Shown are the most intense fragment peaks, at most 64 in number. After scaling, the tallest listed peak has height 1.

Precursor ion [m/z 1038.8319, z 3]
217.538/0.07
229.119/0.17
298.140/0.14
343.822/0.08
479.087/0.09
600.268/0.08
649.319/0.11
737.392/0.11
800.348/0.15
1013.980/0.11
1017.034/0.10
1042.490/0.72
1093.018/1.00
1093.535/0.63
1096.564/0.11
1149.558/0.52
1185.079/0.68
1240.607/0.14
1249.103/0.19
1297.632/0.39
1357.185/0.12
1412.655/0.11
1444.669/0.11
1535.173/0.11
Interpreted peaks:
mz,ion
737.392,y6
1240.607,y11
1297.632,y12 +G
649.319,y12^2
1412.655,y13 +D
1013.980,y20^2
1042.490,y21^2 +G
1093.018,y22^2 +T
1149.558,y23^2 +L
1185.079,y24^2 +A
1249.103,y25^2 +Q
229.119,b2 +DL
298.140,b3-H2O
Peptide matches:
1. DLSSNTQALTGTNTGGAIDGVSTTDRSPYSK (0.90)
Modifications: none
Molecular formula: C127H208N38O53
Matched intensity: 73%
Species: Escherichia coli
Measured neutral mass: 3113.474 Da
Order not fixed by the main ion series: D1-L2, S3-T6, T12-I18, V21-D25, R26-K31

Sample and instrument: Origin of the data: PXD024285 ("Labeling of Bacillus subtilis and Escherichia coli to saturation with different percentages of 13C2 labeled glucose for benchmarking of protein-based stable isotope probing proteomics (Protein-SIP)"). Species in the dataset: Escherichia coli and Bacillus subtilis subsp. subtilis 6051-HGW. Experimental condition: strain: K12; material: cells; medium: M9 minimal medium with glucose; treatment: glucose-2-13C labeling; dose: 0% 13C2 glucose (natural abundance). Digestion: trypsin. Tandem mass spectra were obtained on Q Exactive Plus by means of HCD fragmentation.